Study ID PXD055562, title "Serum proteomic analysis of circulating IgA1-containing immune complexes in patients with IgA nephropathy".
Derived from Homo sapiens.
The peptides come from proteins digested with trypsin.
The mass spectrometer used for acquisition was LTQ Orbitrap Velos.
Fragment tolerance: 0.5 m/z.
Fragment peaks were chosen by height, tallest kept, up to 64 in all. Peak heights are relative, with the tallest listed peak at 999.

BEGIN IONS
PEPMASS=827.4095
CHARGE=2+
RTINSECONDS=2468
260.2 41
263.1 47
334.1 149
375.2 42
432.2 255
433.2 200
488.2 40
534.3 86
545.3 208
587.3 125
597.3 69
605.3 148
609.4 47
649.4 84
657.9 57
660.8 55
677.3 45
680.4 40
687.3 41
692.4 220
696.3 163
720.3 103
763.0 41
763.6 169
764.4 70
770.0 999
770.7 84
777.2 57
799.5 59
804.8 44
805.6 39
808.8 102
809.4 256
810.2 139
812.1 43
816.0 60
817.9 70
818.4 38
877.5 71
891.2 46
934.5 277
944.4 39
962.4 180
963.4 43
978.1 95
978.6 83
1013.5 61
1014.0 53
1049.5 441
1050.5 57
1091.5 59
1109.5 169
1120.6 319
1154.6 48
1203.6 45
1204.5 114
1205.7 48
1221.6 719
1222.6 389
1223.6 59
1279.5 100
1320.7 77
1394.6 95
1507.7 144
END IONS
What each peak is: y2 (260.2), y3 (375.2), y4 (432.2), y5 (545.3), y6 (692.4), y7 (763.6), y8 (877.5), y9 (934.5), y10 (1049.5), y11 (1120.6), y12 (1221.6), y13 (1320.7), y13++ (660.8), y14++ (696.3), y15++ (770.0), b2 (263.1), b3 (334.1), b4 (433.2), b5 (534.3), b6 (605.3), b7 (720.3), b8 (777.2), b10 (962.4), b11 (1109.5), b13 (1279.5), b14 (1394.6), b15 (1507.7), y12-H2O (1203.6), y14-H2O++ (687.3), b6-H2O (587.3), b10-H2O (944.4), b11-H2O (1091.5), b12-H2O or y12-NH3 (1204.5), p-H2O++ (818.4), b10 13C (963.4), y10 13C (1050.5)
Plausible peptides:
#1 DFAVTADGNAFIGDIK 0.99
Share of listed intensity explained: 73%; Protein match: Inter-alpha-trypsin inhibitor heavy chain H1 (ITIH1, P19827); Protein positions: 99-114; Species: Homo sapiens; Measured neutral mass: 1652.804 Da; Peptide ends: one end was not made by the enzyme; Residues the ladder does not order: none